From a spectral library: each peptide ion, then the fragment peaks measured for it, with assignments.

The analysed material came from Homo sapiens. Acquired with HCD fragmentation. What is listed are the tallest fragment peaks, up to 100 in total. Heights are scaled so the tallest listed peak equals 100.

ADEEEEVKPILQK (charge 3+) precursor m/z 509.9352
110.0720	5	?
115.0870	12	?
129.0661	5	?
129.1025	86	y(1)-H2O
130.0502	5	?
130.0864	23	y(1)-NH3
136.0759	14	?
141.0660	90	?
147.1128	34	y(1)
159.0765	59	a(2)
173.0923	5	?
175.1188	7	?
181.0610	7	?
183.1494	14	int PI-CO
187.0715	61	b(2)
195.0755	7	?
197.1650	5	?
211.1441	14	int PI
213.0874	11	?
217.0820	25	int DE-CO
228.1703	9	int VK
231.0976	21	int EE-CO
234.1452	8	?
239.1505	7	?
240.1336	12	?
241.0818	40	int EE-H2O
242.1503	10	int LQ
245.0769	35	int DE
249.1600	11	?
257.1609	22	y(2)-H2O
258.1446	35	y(2)-NH3
259.0926	46	int EE
275.1716	23	y(2)
299.6999	5	y(5)++
303.1776	7	?
316.1140	8	b(3)
324.2285	13	int PIL
339.2382	11	int KPI
352.1145	6	?
353.2180	5	?
356.1090	7	int DEE-H2O
358.1607	5	int EEV
363.7469	7	y(6)++
367.2413	6	?
369.2244	29	?
370.1251	22	int EEE-H2O
374.1193	15	int DEE
388.1358	17	int EEE
388.2553	30	y(3)
413.2827	6	y(7)++
435.7076	5	?
452.2773	5	?
452.3239	16	int KPIL
468.7980	12	y(8)-H2O++
477.8032	7	y(8)++
485.1526	4	?
496.2888	14	?
499.1668	15	?
503.1642	10	int DEEE
517.1784	8	int EEEE
533.3202	17	y(9)-H2O++
538.1797	11	?
542.3240	19	y(9)++
544.3177	5	?
547.2491	5	?
551.3914	5	?
580.3815	14	?
581.3737	13	?
597.8418	19	y(10)-H2O++
598.3974	100	y(5)
606.8470	33	y(10)++
615.3666	8	?
616.2429	6	?
624.2841	6	?
627.3253	5	?
632.2048	14	?
653.3558	6	?
662.3599	30	y(11)-H2O++
662.8624	32	y(11)-H2O++ isotope
671.3666	40	y(11)++
680.4408	5	?
708.4738	5	?
709.4674	8	y(6)-NH3
711.3681	5	?
719.8746	8	y(12)-H2O++
720.3738	11	y(12)-NH3++
726.4875	49	y(6)
728.8812	51	y(12)++
731.2765	7	?
733.3540	9	?
744.4064	15	?
777.4343	13	?
825.5573	28	y(7)
890.5239	10	?
936.4473	6	?
938.5435	5	?
954.6055	21	y(8)
1066.6123	6	y(9)-NH3
1067.5803	5	?
1083.6431	18	y(9)
Probability: 99%

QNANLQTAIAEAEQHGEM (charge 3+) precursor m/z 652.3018
101.0715	34	a(1)
102.0554	30	imm. E
104.0535	20	imm. M
110.0717	84	imm. H
120.0811	52	?
129.0662	16	?
129.1024	34	?
130.0501	80	?
130.0864	17	?
133.0322	13	?
136.0759	54	?
143.1181	19	?
147.0765	100	?
147.1129	36	?
150.0585	38	y(1)
155.0816	14	?
157.1336	37	?
159.0766	12	?
159.0914	12	?
171.1130	16	?
173.0923	27	?
173.1285	18	?
175.1190	28	?
184.0607	13	?
185.1286	33	?
186.0875	16	?
187.0713	17	?
187.1443	12	?
193.5001	12	?
195.0879	12	?
198.0877	14	?
199.1807	25	?
201.0872	60	?
201.1229	16	?
212.1033	17	?
215.1393	11	?
216.0981	24	?
218.1137	56	?
226.0821	14	b(2)-NH3
227.1758	14	?
228.1343	11	?
230.1135	12	?
239.1141	14	?
242.1499	13	?
248.1603	24	?
249.0982	17	?
267.1091	46	?
272.1719	14	?
324.1307	13	int HGE
329.1815	16	?
334.1764	11	?
335.1692	18	?
367.6825	20	?
368.1754	11	?
376.2194	23	?
376.6881	82	?
385.6933	29	?
392.1570	16	y(7)-H2O++
401.1640	11	y(7)++
403.2016	13	?
411.1612	17	b(4)-NH3
412.2065	55	?
421.2124	18	?
428.1893	23	b(4)
466.2055	12	int AEQH
472.2895	16	?
473.1817	73	y(4)
512.7714	14	?
524.2461	37	b(5)-NH3
539.2837	11	?
541.2727	25	b(5)
584.2111	12	y(5)-NH3
586.2248	15	?
586.3317	14	?
601.2418	12	y(5)
642.3270	20	?
666.2833	17	?
669.3355	20	b(6)
700.2683	20	?
730.2838	27	y(6)
733.4011	14	?
735.3445	16	?
752.3707	35	b(7)-H2O
763.4691	16	?
770.3831	11	b(7)
781.3124	12	?
783.3087	14	y(7)-H2O
801.3190	73	y(7)
806.3798	23	?
807.3722	17	?
823.4025	24	b(8)-H2O
824.3949	35	b(8)-NH3
841.4180	34	b(8)
852.3497	26	?
861.4622	22	?
912.3492	14	y(8)-H2O
930.3627	52	y(8)
974.5507	14	?
1001.4005	99	y(9)
1114.4841	33	y(10)
Probability: 99%